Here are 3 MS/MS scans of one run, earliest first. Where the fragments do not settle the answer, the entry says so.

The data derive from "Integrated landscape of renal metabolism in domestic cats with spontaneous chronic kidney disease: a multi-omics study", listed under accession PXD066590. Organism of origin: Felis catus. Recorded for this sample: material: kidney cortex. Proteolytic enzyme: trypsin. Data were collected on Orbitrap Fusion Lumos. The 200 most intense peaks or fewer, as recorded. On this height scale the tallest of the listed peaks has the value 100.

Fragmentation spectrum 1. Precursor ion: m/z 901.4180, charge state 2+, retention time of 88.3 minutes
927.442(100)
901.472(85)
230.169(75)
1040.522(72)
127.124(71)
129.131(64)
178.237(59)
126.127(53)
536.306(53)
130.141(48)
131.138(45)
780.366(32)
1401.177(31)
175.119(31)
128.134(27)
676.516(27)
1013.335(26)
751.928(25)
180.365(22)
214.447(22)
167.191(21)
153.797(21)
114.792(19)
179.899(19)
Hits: no confident match
Neutral mass: 1800.821 Da

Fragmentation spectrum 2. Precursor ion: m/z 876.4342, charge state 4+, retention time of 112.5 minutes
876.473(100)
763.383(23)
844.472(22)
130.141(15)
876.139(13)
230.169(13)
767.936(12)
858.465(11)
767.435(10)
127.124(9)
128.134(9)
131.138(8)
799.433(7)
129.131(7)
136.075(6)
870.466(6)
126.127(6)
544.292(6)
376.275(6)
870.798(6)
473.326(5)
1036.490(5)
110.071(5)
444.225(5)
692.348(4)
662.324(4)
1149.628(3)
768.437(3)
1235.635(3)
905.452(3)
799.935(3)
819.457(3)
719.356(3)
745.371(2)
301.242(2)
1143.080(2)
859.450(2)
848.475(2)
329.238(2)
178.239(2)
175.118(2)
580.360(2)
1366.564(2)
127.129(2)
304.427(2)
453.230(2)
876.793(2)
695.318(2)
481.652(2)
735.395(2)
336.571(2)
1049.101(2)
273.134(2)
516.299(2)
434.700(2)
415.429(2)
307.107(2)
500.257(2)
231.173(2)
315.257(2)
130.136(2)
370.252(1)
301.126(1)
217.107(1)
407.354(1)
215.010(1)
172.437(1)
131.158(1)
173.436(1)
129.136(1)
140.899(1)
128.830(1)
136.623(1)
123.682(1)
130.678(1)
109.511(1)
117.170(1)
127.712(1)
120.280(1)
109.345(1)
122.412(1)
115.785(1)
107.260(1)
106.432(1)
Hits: unknown
Neutral mass: 3501.708 Da

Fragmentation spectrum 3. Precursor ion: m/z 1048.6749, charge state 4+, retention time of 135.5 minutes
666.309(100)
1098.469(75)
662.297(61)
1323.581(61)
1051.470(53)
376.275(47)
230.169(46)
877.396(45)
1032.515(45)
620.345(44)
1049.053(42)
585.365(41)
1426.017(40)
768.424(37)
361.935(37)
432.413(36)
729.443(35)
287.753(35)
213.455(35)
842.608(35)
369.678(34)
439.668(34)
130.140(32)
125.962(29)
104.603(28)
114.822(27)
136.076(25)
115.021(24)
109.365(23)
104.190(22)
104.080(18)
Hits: not identified
Neutral mass: 4190.670 Da